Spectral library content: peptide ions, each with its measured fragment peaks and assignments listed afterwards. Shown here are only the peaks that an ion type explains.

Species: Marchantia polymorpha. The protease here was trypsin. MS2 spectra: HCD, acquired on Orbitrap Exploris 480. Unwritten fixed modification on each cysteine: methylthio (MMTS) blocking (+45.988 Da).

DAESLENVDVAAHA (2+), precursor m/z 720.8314
159.076:88 a2
173.128:21 int. SL-CO
187.071:100 b2
199.071:20 int. ES-H2O
201.086:14 int. AE
201.123:23 int. SL
209.103:17 y2-H2O
217.081:15 int. ES
227.113:88 y2
243.133:10 int. LE
280.141:11 y3-H2O
288.118:11 a3
298.104:12 b3-H2O
298.151:34 y3
316.113:43 b3
369.188:39 y4
385.135:46 b4-H2O
403.145:20 b4
468.255:26 y5
498.218:9 b5-H2O
583.281:39 y6
682.353:17 y7
779.364:10 y8-NH3
796.392:37 y8
907.427:15 y9-H2O
908.411:9 y9-NH3
925.436:52 y9
1038.518:23 y10
1125.552:27 y11
Confidence: 99%